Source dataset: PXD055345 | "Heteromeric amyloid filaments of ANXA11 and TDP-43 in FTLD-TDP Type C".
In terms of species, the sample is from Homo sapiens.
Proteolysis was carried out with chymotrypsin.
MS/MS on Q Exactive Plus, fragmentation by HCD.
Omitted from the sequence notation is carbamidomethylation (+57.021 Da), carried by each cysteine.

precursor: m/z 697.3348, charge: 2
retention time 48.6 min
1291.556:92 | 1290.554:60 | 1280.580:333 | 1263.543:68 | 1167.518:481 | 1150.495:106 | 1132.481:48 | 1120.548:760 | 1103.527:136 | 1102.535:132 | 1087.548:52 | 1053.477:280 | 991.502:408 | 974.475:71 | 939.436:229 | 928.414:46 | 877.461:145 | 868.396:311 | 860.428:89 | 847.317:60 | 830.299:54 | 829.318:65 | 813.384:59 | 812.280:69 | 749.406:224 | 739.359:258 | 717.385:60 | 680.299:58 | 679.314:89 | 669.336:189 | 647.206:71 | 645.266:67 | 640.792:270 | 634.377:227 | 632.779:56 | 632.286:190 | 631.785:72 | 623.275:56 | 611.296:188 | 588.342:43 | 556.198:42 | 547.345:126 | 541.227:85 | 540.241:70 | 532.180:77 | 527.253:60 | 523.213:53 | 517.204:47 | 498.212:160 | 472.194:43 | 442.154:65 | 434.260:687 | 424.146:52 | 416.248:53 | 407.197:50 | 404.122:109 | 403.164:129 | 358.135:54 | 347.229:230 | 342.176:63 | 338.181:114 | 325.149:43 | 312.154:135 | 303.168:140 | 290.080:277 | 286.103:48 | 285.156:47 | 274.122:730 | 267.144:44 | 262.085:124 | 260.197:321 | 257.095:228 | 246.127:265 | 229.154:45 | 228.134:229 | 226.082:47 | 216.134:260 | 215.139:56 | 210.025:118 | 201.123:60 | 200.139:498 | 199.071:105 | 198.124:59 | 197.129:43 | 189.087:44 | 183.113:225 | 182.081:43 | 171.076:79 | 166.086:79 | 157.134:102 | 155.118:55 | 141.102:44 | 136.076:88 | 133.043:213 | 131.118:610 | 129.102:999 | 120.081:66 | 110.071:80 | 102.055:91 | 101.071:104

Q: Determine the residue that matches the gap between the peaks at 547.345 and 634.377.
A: The difference is 87.032, which corresponds to serine (S), residue mass 87.032.

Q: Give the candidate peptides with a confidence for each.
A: ICENQDSISSKL (near certain)

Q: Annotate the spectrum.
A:
- y2+ +KL, 260.197
- y3+ +S, 347.229
- y4+ +S, 434.260
- y5+ +I, 547.345
- y6+ +S, 634.377
- y7+ +D, 749.406
- y8+ +Q, 877.461
- y9+ +N, 991.502
- y10+ +E, 1120.548
- y11+ +C, 1280.580
- y11++, 640.792
- b2+ +IC, 274.122
- b3+ +E, 403.164
- b4+ +N, 517.204
- b5+ +Q, 645.266
- b7+ +DS, 847.317
- b11++, 631.785
- y4-H2O+, 416.248
- y8-NH3+, 860.428
- y9-NH3+, 974.475
- y10-H2O+, 1102.535
- y10-NH3+, 1103.527
- y11-NH3+, 1263.543
- b7-H2O+, 829.318
- b7-NH3+, 830.299
- b11-NH3++, 623.275
- a2+, 246.127
- SSK-H2O internal, 285.156
- SSK internal, 303.168
- NQD internal, 358.135
- CEN internal, 404.122
- CENQ internal, 532.180
- immonium Q, 101.071
- immonium E, 102.055
- immonium C(cam), 133.043

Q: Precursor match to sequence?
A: theoretical_mz=697.3350; error=-0.3 ppm.